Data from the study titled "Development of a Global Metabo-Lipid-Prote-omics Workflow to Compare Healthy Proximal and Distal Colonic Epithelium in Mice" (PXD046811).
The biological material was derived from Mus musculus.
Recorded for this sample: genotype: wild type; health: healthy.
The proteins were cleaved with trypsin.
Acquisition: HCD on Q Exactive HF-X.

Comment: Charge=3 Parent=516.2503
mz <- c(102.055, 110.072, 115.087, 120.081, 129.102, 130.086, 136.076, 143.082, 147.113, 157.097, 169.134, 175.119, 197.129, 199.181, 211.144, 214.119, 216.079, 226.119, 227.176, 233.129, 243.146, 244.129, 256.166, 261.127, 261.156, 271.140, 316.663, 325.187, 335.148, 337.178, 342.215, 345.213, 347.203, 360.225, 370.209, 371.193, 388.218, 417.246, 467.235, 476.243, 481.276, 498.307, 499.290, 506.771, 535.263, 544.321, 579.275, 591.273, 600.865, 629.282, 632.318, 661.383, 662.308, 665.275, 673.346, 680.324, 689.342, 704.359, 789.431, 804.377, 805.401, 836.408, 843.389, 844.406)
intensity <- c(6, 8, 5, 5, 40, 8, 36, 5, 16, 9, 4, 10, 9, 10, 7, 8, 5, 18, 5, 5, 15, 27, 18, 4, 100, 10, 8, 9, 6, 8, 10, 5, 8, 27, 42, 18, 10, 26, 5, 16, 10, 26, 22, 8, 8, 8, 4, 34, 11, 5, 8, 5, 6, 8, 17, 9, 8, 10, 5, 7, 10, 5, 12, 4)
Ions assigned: 102.055 = immonium E | 136.076 = immonium Y | 175.119 = y1 | 347.203 = y3 | 476.243 = y4 | 579.275 = b5 | 591.273 = y5 | 662.308 = b6-H2O | 680.324 = b6 | 704.359 = y6 | 843.389 = b7
Putative IDs:
1) KGETYTYIDEATR: 99%
Modifications: none | Mass error: -1.3 ppm | Protein: Epiplakin (Eppk1, Q8R0W0) | Location: 1770-1782 | Protein's organism: Mus musculus